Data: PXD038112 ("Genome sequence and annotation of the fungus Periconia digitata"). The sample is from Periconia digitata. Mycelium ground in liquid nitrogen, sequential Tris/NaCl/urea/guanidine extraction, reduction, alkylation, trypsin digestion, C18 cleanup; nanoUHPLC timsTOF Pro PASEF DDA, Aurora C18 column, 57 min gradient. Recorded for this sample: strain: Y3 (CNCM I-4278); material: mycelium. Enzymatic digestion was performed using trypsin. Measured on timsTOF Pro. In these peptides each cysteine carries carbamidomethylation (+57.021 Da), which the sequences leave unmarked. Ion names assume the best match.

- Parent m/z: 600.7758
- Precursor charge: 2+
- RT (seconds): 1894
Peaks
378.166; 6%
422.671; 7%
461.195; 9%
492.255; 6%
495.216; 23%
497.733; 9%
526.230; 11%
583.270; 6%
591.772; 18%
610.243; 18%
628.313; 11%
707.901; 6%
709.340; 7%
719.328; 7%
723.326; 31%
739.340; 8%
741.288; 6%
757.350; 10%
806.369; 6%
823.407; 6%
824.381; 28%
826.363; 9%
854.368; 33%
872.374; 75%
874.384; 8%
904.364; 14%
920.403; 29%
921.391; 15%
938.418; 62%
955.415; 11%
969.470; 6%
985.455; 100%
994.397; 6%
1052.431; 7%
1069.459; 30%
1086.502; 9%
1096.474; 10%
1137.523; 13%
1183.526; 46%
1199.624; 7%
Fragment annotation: 985.455 y8, 872.374 y7, 938.418 b8, 854.368 y7-H2O, 1069.459 b9, 920.403 b8-H2O, 495.216 int. LDEH, 591.772 precursor-H2O 2+, 921.391 b8-NH3, 628.313 y5, 526.230 b9-H2O 2+, 757.350 y6, 461.195 b8-NH3 2+, 1086.502 y9, 739.340 y6-H2O, 1052.431 b9-NH3, 823.407 b7, 806.369 b7-NH3, 378.166 y3
Candidate: NTLDEHLDML
How sure: 0.99
Molecular formula: C50H81N13O19S | Theoretical neutral mass: 1199.5492 Da | Bonds covered: 8 of 9 | Source protein: Urease (PDIGIT_LOCUS12424, A0A9W4UR52) | Residues: 154-163 | Measured neutral mass: 1199.537 Da | Peptide ends: one end was not made by the enzyme | Residues whose order the peaks leave open: H6-L7